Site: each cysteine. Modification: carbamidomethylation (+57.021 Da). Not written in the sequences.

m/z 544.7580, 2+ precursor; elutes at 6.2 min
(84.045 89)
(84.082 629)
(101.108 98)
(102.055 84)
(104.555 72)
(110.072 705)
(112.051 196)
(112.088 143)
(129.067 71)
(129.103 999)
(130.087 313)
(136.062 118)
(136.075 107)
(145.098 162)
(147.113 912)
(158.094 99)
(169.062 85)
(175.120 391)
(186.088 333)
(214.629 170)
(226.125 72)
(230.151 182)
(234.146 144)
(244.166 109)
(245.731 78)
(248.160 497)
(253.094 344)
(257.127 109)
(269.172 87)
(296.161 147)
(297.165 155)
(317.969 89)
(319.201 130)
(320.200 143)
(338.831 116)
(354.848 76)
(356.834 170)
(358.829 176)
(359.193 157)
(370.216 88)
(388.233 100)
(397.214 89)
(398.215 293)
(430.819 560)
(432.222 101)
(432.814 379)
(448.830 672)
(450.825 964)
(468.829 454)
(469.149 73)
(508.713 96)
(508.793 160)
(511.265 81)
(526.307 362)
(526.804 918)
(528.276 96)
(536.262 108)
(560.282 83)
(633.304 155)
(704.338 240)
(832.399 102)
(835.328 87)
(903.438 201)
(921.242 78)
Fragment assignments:
| m/z | ion |
|---|---|
| 175.12 | y(1) |
| 432.22 | y(4) |
| 633.30 | y(6) |
| 704.34 | y(7) |
| 832.40 | y(8) |
| 903.44 | y(9) |
| 186.09 | b(2) |
| 257.13 | b(3) |
| 169.06 | b(2)-NH3 |
| 158.09 | a(2) |
| 84.05 | E-H2O immonium |
| 102.06 | E immonium |
| 112.09 | R-NH3 immonium |
Hits:
1. GQAQASNGAER (90%)
Error: +0.7 ppm; Protein match: GRAM domain-containing protein 4 (GRAMD4, Q6IC98); Taxon: Homo sapiens; Order not shown by the fragments: G1-Q2, S6-N7, G8-E10

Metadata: Taxon: Homo sapiens. Sample details: treatment: vehicle (DMSO); time: 7 h; method: label-free. Enzyme: trypsin. Acquired with HCD fragmentation.